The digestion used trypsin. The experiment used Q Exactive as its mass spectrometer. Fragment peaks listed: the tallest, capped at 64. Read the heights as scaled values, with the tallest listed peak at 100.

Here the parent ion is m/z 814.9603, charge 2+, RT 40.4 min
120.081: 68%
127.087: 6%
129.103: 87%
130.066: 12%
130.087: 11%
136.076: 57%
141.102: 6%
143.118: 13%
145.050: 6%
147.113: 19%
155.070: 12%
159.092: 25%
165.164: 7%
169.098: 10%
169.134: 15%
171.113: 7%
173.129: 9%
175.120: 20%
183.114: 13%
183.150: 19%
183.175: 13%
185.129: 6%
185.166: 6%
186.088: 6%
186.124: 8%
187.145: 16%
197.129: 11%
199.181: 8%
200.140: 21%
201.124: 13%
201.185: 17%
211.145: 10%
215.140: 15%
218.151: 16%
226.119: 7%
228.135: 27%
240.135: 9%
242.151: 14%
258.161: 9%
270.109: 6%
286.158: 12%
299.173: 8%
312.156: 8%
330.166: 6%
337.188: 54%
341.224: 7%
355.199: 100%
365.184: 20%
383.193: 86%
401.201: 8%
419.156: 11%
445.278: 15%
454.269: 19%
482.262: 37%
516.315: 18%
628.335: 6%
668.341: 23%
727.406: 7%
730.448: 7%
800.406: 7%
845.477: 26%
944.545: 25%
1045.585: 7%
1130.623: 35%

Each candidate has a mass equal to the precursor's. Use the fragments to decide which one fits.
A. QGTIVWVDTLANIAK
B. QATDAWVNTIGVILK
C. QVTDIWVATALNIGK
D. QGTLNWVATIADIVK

A.

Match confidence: firm, 99%
Annotation: 147.11 -> y1; 218.15 -> y2; 445.28 -> y4; 516.32 -> y5; 730.45 -> y7; 845.48 -> y8; 944.55 -> y9; 1130.62 -> y10; 186.09 -> b2; 129.10 -> y1-H2O; 130.09 -> y1-NH3; 200.14 -> y2-H2O; 201.12 -> y2-NH3; 270.11 -> b3-NH3; 383.19 -> b4-NH3; 482.26 -> b5-NH3; 668.34 -> b6-NH3; 299.17 -> internal-LAN; 312.16 -> internal-DTL-H2O; 330.17 -> internal-DTL; 159.09 -> immonium W